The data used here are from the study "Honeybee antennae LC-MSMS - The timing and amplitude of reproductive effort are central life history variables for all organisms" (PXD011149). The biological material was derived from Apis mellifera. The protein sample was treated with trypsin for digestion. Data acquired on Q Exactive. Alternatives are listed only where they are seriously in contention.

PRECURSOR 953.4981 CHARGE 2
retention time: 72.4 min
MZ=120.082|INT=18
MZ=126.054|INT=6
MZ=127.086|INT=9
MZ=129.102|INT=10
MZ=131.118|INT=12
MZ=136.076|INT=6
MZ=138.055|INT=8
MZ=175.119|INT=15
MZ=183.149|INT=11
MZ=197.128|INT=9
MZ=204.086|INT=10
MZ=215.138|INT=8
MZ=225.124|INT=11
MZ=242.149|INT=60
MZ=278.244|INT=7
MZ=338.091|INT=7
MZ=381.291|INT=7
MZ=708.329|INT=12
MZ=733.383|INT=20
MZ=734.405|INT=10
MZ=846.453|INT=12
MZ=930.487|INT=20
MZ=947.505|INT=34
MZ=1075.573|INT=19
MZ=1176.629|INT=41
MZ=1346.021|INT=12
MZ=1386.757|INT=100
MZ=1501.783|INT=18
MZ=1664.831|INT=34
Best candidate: LQYDPLTQTISATALDR
Confidence in the match: high, 99%
Calculated mass: 1904.9844 Da
Intensity explained: 66%
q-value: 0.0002
Source protein: Laminin subunit gamma-1 (LOC409474, A0A7M7MQZ9)
Residues: 542-558
Observed mass: 1904.982 Da
Order not fixed by the main ion series: L1-Q2, P5-L6, T9-I10, S11-D16
Peaks accounted for:
m/z 1386.757: y13
m/z 242.149: b2
m/z 1176.629: y11
m/z 947.505: y9
m/z 733.383: y7
m/z 930.487: y9-NH3
m/z 1075.573: y10
m/z 1501.783: y14
m/z 175.119: y1
m/z 225.124: b2-NH3
m/z 197.128: int. LT-H2O
m/z 215.138: int. LT
m/z 136.076: immonium Y